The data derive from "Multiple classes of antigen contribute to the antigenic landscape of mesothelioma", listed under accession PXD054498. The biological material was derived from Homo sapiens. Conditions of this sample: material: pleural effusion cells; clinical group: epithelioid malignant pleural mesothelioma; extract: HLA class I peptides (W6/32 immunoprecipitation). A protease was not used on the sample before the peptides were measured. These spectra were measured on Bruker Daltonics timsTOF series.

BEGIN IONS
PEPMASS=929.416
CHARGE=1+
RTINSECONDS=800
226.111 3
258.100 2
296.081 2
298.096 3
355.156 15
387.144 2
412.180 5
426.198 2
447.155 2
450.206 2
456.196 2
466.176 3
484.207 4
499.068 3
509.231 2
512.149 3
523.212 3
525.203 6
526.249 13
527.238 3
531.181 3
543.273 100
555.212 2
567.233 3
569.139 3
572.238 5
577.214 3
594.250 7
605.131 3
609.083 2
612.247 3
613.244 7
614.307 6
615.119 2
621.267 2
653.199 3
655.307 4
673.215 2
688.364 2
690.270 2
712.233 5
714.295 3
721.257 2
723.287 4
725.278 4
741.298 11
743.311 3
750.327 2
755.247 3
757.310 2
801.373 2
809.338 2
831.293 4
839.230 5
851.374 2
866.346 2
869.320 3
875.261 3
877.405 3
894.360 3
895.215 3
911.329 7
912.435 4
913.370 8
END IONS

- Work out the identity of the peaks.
  - 355.156: internal PQE
- 387.144: b_4
- 412.180: internal PQEG
- 426.198: internal APQE
- 466.176: b_5-H2O
- 484.207: b_5
- 526.249: y_5-NH3
- 543.273: y_5
- 594.250: b_6-H2O
- 612.247: b_6
- 614.307: y_6
- 723.287: b_7-H2O
- 741.298: b_7

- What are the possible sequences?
  EEGAPQEGI, probability 98%

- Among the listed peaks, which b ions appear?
  b4, b5, b6 and b7.